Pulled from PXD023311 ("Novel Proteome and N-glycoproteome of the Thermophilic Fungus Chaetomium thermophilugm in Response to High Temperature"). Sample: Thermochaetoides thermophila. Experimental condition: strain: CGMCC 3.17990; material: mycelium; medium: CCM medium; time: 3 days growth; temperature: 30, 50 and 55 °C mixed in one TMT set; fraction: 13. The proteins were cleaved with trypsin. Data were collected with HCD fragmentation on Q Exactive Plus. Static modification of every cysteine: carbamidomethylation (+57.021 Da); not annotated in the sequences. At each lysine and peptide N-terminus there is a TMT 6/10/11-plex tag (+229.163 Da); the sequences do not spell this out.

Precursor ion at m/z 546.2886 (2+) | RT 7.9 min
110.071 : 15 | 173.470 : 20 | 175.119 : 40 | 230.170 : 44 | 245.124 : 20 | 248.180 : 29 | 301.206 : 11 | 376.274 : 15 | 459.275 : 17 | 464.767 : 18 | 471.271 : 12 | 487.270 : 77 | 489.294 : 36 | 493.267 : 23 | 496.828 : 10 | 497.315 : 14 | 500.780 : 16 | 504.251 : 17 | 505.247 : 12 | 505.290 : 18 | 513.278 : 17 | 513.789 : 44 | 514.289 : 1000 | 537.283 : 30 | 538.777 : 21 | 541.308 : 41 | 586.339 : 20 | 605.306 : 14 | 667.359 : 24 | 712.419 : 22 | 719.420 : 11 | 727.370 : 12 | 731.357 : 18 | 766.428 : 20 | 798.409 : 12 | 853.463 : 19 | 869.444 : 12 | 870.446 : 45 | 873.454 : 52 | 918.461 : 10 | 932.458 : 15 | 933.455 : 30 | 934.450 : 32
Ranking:
1. AGEPM[+15.9949]VSR - probable
PTMs: oxidation on M5
Chemical formula: C42[13C]4H79N12[15N]O15S
Precursor mass error: -1.6 ppm
Bonds covered: 4 of 7
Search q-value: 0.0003
From protein: Serine/threonine-protein phosphatase (CTHT_0034640, G0S6E6)
Protein positions: 315-322
Interpreted peaks: y(1)+ 175.119, y(5)+ 605.306, b(1)+ 301.206, b(3)+ 487.270, b(5)+ 731.357, y(2)-NH3+ 245.124, y(5)-CH4SO+ 541.308, y(7)-CH4SO+ 727.370, b(5)-CH4SO+ 667.359, b(6)-CH4SO+ 766.428, b(7)-CH4SO+ 853.463, a(3)+ 459.275, prec-CH4SO++ 514.289, prec-H2O++ 537.283, intact tag 230.170